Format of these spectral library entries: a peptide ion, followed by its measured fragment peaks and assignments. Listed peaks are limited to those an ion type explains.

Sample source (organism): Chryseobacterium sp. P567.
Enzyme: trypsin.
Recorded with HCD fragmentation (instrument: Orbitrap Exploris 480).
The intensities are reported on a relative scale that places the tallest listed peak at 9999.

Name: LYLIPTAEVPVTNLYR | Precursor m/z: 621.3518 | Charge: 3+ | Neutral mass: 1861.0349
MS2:
- 136.076, 3383 imm Y
- 158.093, 255 y1-NH3
- 169.133, 3139 internal VP-CO
- 171.113, 797 internal PT-CO
- 173.092, 362 internal TA
- 175.119, 1262 y1
- 181.097, 904 internal PT-H2O
- 183.113, 179 internal VT-H2O
- 197.128, 1348 internal VP
- 199.108, 883 internal PT
- 201.087, 529 internal AE
- 201.123, 277 internal VT
- 216.098, 415 internal TN
- 228.134, 205 internal NL
- 229.118, 177 internal EV
- 249.159, 3520 a2
- 252.134, 950 internal PTA-H2O
- 270.145, 1001 internal PTA
- 277.155, 5522 b2
- 298.176, 435 internal PVT
- 300.155, 330 internal AEV
- 302.135, 362 internal TAE
- 308.161, 405 internal EVP-H2O
- 321.155, 489 y2-NH3
- 326.171, 236 internal EVP
- 329.182, 400 internal TNL
- 338.182, 375 y2
- 383.229, 220 internal IPTA
- 390.239, 3249 b3
- 399.187, 3369 internal PTAE
- 412.219, 460 internal PVTN
- 422.738, 317 y7-H2O 2+
- 431.742, 748 y7 2+
- 451.266, 449 y3
- 475.327, 268 a4
- 498.255, 781 internal PTAEV
- 503.322, 454 b4
- 525.304, 377 internal PVTNL
- 548.282, 211 y4-NH3
- 565.310, 825 y4
- 649.333, 188 y5-NH3
- 666.357, 4314 y5
- 765.424, 1789 y6
- 844.463, 318 y7-H2O
- 845.451, 533 y7-NH3
- 862.476, 9999 y7
- 901.500, 259 b8
- 961.544, 718 y8
- 1090.588, 309 y9
- 1161.625, 501 y10
- 1262.671, 292 y11
- 1359.734, 220 y12
Estimated probability: 0.99

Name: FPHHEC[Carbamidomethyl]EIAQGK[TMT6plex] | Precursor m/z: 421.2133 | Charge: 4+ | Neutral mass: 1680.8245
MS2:
- 110.071, 1361 imm H
- 120.081, 5165 imm F
- 133.043, 453 imm C(cam)
- 188.642, 356 y1 2+
- 217.133, 496 a2
- 217.152, 740 y2 2+
- 230.170, 2810 tag ion
- 235.119, 406 internal PH
- 245.128, 660 b2
- 267.109, 297 internal HE
- 272.070, 250 internal EC[Carbamidomethyl]-H2O
- 272.666, 296 y3-NH3 2+
- 275.125, 796 internal HH
- 290.080, 555 internal EC[Carbamidomethyl]
- 324.647, 232 b5 2+
- 364.177, 281 b3-H2O
- 372.178, 366 internal PHH
- 376.276, 6547 y1
- 382.188, 237 b3
- 386.156, 273 internal HHE-H2O
- 404.168, 488 internal HHE
- 404.663, 1824 b6 2+
- 433.297, 9999 y2
- 460.179, 239 b7-H2O 2+
- 469.185, 3989 b7 2+
- 501.220, 354 internal PHHE
- 519.246, 508 b4
- 525.727, 627 b8 2+
- 544.329, 6938 y3-NH3
- 556.181, 497 internal HEC[Carbamidomethyl]E
- 561.355, 773 y3
- 564.198, 356 internal HHEC[Carbamidomethyl]
- 615.365, 615 y4-NH3
- 648.288, 563 b5
- 661.250, 348 internal PHHEC[Carbamidomethyl]
- 790.293, 1288 internal PHHEC[Carbamidomethyl]E
- 808.317, 679 b6
- 909.366, 621 a7
- 937.360, 2866 b7
Estimated probability: 0.99

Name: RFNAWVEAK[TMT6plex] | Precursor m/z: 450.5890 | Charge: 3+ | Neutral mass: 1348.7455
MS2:
- 112.087, 143 imm R-NH3
- 120.080, 240 imm F
- 159.092, 9999 imm W
- 201.123, 564 internal VE-CO
- 224.160, 382 y2 2+
- 229.118, 490 internal VE
- 230.170, 2065 tag ion
- 258.125, 205 internal AW
- 279.676, 144 y3-H2O 2+
- 287.150, 159 b2-NH3
- 304.177, 269 b2
- 329.658, 362 b5-NH3 2+
- 338.172, 482 b5 2+
- 359.248, 122 y1-NH3
- 376.276, 6835 y1
- 390.225, 219 a3
- 401.192, 259 b3-NH3
- 418.220, 1914 b3
- 447.313, 7309 y2
- 461.262, 4941 a4
- 471.245, 117 b4-H2O
- 472.229, 453 b4-NH3
- 489.257, 7411 b4
- 558.344, 1865 y3-H2O
- 576.355, 8720 y3
- 647.341, 5161 a5
- 657.413, 117 y4-H2O
- 658.310, 328 b5-NH3
- 675.336, 6205 b5
- 675.423, 2190 y4
- 746.409, 2131 a6
- 774.404, 1224 b6
- 875.450, 370 a7
- 903.444, 355 b7
Estimated probability: 0.99

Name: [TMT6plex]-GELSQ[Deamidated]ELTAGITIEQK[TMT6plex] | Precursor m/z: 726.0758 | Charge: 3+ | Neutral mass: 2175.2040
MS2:
- 230.113, 1167 internal TAG
- 230.170, 5122 tag ion
- 254.150, 1062 internal GIT-H2O
- 272.160, 1298 internal GIT
- 343.197, 838 internal LTAG
- 376.276, 8283 y1
- 416.234, 1371 b2
- 487.306, 1389 y2-NH3
- 501.323, 1134 a3
- 504.334, 5312 y2
- 529.318, 2553 b3
- 598.340, 1189 b4-H2O
- 615.367, 1396 y3-H2O
- 616.349, 3564 b4
- 633.376, 8664 y3
- 745.393, 4710 b5
- 746.461, 3562 y4
- 846.434, 966 a6
- 847.508, 5758 y5
- 856.423, 738 b6-H2O
- 874.435, 9999 b6
- 987.520, 4077 b7
- 1017.612, 1646 y7
- 1070.552, 1366 b8-H2O
- 1141.589, 833 b9-H2O
- 1159.611, 1161 b9
- 1216.627, 4225 b10
Estimated probability: 0.99

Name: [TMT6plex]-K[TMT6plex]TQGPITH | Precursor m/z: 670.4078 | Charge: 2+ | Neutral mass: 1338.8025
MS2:
- 110.071, 4169 imm H
- 156.077, 9999 y1
- 230.170, 2307 tag ion
- 239.114, 1583 y2-H2O
- 257.124, 4342 y2
- 437.282, 3250 b4 2+
- 467.265, 411 y4
- 485.808, 1724 b5 2+
- 524.283, 641 y5
- 542.350, 4851 b6 2+
- 559.433, 365 a1
- 583.868, 1216 b7-H2O 2+
- 587.428, 1418 b1
- 592.874, 3803 b7 2+
- 660.481, 303 a2
- 661.409, 1251 precursor-H2O 2+
- 688.475, 672 b2
- 753.389, 572 y7
- 788.539, 567 a3
- 816.533, 1248 b3
- 845.559, 183 a4
- 873.555, 1901 b4
- 970.607, 440 b5
- 1055.696, 3186 a6
- 1083.693, 2234 b6
- 1166.724, 446 b7-H2O
Estimated probability: 0.99

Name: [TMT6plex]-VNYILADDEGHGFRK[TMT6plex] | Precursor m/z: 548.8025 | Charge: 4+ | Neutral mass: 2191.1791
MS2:
- 110.071, 947 imm H
- 120.081, 935 imm F
- 136.076, 4616 imm Y
- 157.134, 660 internal LA-CO
- 159.077, 177 internal AD-CO
- 185.128, 283 internal LA
- 187.071, 256 internal AD
- 230.170, 2051 tag ion
- 301.244, 216 a1
- 302.099, 152 internal ADD
- 329.239, 749 b1
- 368.737, 284 y4 2+
- 376.276, 1300 y1
- 415.287, 195 a2
- 428.756, 249 y5-NH3 2+
- 437.267, 372 y5 2+
- 443.282, 5668 b2
- 457.264, 265 y6-NH3 2+
- 465.778, 1667 y6 2+
- 521.292, 410 y7-H2O 2+
- 530.299, 2710 y7 2+
- 578.350, 2988 a3
- 579.299, 289 y8-NH3 2+
- 587.812, 2556 y8 2+
- 606.346, 9999 b3
- 636.318, 191 y9-H2O 2+
- 636.815, 448 y9-NH3 2+
- 645.326, 3361 y9 2+
- 662.418, 155 y3-NH3
- 671.837, 355 y10-H2O 2+
- 672.335, 555 y10-NH3 2+
- 680.845, 5839 y10 2+
- 691.435, 718 a4
- 719.431, 3960 b4
- 728.382, 401 y11-H2O 2+
- 736.467, 216 y4
- 737.386, 4582 y11 2+
- 832.510, 487 b5
Estimated probability: 0.99